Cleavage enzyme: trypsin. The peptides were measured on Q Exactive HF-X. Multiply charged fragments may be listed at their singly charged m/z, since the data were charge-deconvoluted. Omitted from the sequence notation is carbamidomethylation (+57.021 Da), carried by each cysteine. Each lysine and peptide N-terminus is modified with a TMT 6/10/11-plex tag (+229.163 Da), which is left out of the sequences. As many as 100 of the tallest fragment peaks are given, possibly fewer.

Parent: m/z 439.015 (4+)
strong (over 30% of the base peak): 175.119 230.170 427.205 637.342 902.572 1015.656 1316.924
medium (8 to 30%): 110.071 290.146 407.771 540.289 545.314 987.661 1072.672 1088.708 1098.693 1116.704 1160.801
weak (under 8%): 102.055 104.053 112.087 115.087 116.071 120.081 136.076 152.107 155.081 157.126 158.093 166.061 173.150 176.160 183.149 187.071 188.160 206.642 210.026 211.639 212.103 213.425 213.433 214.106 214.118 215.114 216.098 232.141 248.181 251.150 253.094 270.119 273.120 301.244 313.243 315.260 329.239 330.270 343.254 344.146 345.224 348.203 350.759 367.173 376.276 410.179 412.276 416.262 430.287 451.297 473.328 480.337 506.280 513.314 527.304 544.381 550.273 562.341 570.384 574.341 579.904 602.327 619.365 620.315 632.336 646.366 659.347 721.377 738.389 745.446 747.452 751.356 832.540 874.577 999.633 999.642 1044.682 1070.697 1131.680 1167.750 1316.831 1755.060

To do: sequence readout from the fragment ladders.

The precursor ion at m/z 439.015 carries charge 4+, so its neutral mass is 1752.031 Da.

y fragments, read from the C-terminus, starting with one water and one proton (19.018):
y1 175.119: +156.101 = R
y2 290.146: +115.027 = D
y3 427.205: +137.059 = H
y4 540.289: +113.084 = L/I
y5 637.342: +97.053 = P
y6 738.389: +101.047 = T
Gap from the last y ion to MH+: 1014.65 = a stretch of undetermined residues

Series: b; read from: N-terminus; start: a proton (1.007):
b1 329.239: +328.232 = V with the terminal +229.16
b2 430.287: +101.048 = T
b3 545.314: +115.027 = D
b4 902.572: +357.258 = K(+229.16)
b5 1015.656: +113.084 = L/I
b6 1116.704: +101.048 = T

Answer: the peptide is VTDKLTPIHDR, with calculated mass 1752.030 Da. Telling L from I takes more than these masses.

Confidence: confident
Assignments: 175.119 y(1) | 290.146 y(2) | 427.205 y(3) | 214.106 y(3)++ | 540.289 y(4) | 637.342 y(5) | 738.389 y(6) | 329.239 b(1) | 430.287 b(2) | 545.314 b(3) | 902.572 b(4) | 1015.656 b(5) | 1116.704 b(6) | 158.093 y(1)-NH3 | 273.120 y(2)-NH3 | 410.179 y(3)-NH3 | 620.315 y(5)-NH3 | 412.276 b(2)-H2O | 527.304 b(3)-H2O | 1098.693 b(6)-H2O | 301.244 a(1) | 874.577 a(4) | 987.661 a(5) | 1088.708 a(6) | 251.150 internal IH | 253.094 internal HD | 348.203 internal PIH | 574.341 internal TDK | 110.071 immonium H | 112.087 immonium R-NH3 | 230.170 whole tag